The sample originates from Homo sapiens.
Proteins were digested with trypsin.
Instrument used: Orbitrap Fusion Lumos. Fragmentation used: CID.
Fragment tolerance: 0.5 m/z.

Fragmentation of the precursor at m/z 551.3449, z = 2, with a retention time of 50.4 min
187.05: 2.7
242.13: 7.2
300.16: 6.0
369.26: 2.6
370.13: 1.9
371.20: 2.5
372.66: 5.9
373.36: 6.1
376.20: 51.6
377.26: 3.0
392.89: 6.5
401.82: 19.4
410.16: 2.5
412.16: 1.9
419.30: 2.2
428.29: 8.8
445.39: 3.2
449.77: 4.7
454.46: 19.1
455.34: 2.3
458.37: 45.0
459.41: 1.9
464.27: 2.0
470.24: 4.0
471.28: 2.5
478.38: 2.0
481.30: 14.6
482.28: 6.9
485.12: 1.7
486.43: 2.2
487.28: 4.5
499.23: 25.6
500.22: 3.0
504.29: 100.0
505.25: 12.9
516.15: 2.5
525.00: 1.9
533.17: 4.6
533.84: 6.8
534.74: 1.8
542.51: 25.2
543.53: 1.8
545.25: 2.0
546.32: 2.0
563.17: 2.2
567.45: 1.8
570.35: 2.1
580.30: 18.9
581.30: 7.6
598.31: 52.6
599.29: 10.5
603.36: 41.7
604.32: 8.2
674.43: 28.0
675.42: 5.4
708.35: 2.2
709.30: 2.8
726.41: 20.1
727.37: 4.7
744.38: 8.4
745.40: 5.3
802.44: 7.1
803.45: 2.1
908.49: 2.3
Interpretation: SVIQAVQK(+229.16)
ID confidence: medium
Other candidates: SVLQAVQK(+229.16) (very low)
I/L variants: identical fragment masses.
Measured neutral mass: 1100.675 Da
Fragment assignments (first sequence): 504.29 y2, 598.31 b6, 376.20 y1, 458.37 y6++, 603.36 y3, 674.43 y4, 499.23 b5, 542.51 prec-H2O++, 726.41 b7, 401.82 y5++, 580.30 b6-H2O, 481.30 b5-H2O, 505.25 y2 isotope, 599.29 b6 isotope, 428.29 b4, 604.32 y3 isotope, 802.44 y5, 300.16 b3, 675.42 y4 isotope, 727.37 b7 isotope, 487.28 y2-NH3, 500.22 b5 isotope, 377.26 y1 isotope, 709.30 b7-NH3, 187.05 b2, 410.16 b4-H2O, 708.35 b7-H2O, 570.35 a6, 803.45 y5 isotope